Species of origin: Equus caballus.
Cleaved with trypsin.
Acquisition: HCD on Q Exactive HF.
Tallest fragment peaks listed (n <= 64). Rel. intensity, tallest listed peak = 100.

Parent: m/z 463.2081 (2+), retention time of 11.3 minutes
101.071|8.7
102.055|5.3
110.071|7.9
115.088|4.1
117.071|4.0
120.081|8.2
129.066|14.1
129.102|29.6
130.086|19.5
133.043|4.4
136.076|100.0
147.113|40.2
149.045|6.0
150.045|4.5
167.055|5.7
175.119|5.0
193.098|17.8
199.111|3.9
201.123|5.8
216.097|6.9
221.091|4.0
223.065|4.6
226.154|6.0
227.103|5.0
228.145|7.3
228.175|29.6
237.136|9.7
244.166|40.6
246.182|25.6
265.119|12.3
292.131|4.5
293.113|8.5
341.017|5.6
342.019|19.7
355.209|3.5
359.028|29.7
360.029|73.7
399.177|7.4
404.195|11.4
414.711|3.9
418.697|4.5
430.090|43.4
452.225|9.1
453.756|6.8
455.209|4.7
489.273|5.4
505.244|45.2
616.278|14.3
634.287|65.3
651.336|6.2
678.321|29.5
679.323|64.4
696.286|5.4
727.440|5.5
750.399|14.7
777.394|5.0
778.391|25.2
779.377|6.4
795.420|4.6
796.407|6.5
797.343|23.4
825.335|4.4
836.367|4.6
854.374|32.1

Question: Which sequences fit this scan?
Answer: QYM[Oxidation]DQPK [90%]

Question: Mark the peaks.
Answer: 147.113: y1, 244.166: y2, 634.287: y5, 797.343: y6, 399.177: y6²⁺, 292.131: b2, 129.102: y1-H2O, 130.086: y1-NH3, 226.154: y2-H2O, 616.278: y5-H2O, 101.071: a1, 136.076: imm Y

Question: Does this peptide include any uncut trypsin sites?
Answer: No.

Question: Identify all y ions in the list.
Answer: y1, y2, y5 and y6.

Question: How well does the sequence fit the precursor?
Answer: Calculation gives m/z 463.2078, hence an error of +0.6 ppm.